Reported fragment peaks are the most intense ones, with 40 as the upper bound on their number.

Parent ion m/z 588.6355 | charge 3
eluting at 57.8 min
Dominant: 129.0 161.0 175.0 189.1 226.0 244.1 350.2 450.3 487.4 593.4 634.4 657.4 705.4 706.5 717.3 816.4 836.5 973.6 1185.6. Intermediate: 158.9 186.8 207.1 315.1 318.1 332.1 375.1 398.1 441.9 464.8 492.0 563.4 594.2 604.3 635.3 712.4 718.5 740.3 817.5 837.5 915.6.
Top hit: TSFDKPDHMAALFKR
Confidence: 0.99
Runners-up: none found
PTMs: none
Calculated monoisotopic mass: 1762.8825 Da
Mass error: +1.2 ppm
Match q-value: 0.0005
Protein: Nck-associated protein 1 (nckap1, B0S6R1)
Organism: Danio rerio
Measured neutral mass: 1762.885 Da
Assigned peaks: 705.4 = y6+, 836.5 = y7+, 593.4 = y10++, 175.0 = y1+, 161.0 = a2+, 634.4 = y5+, 450.3 = y3+, 657.4 = y11++, 706.5 = y6+ iso1, 189.1 = b2+, 487.4 = y8++, 973.6 = y8+, 1185.6 = y10+, 464.8 = b8++, 563.4 = y4+, 635.3 = y5+ iso1, 318.1 = b3-H2O+, 837.5 = y7+ iso1

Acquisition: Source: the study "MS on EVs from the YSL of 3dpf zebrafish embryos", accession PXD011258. Sample source (organism): Danio rerio. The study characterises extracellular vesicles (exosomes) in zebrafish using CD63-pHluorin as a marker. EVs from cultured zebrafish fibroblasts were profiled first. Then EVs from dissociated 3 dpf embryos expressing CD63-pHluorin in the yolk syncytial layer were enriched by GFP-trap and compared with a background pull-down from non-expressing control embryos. The protein sample was treated with trypsin for digestion. Setup: LTQ Orbitrap, HCD. The fragment scans are low resolution (about ±0.5 m/z).